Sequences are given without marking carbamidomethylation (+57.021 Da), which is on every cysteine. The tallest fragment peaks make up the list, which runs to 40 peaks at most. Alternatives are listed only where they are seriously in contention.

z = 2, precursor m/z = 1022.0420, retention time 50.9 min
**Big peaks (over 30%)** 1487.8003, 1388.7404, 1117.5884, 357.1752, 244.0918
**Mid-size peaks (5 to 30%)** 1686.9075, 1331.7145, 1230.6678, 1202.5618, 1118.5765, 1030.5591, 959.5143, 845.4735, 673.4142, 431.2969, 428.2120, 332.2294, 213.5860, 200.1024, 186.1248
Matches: {"DQIAQVGTISANGDE[Methyl]VVGKK": "tentative", "DQIAQVGTISANGD[Methyl]EVVGKK": "speculative"}
Neutral mass: 2042.069 Da
Labelled peaks (first sequence): [(186.1248, "int. GK"), (200.1024, "int. AQ"), (244.0918, "b2"), (332.2294, "y3"), (357.1752, "b3"), (428.2120, "b4"), (431.2969, "y4"), (673.4142, "y6"), (845.4735, "y8"), (959.5143, "y9"), (1030.5591, "y10"), (1117.5884, "y11"), (1230.6678, "y12"), (1331.7145, "y13"), (1388.7404, "y14"), (1487.8003, "y15"), (1686.9075, "y17")]

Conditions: The sample analysed here came from Hyphomicrobium sp. MC8b. Conditions of this sample: strain: MC8b; material: cells; medium: mineral minimal medium; time: exponential phase; genome: PRJEB40967. Peptides were generated by digestion with trypsin. Instrument | Q Exactive HF.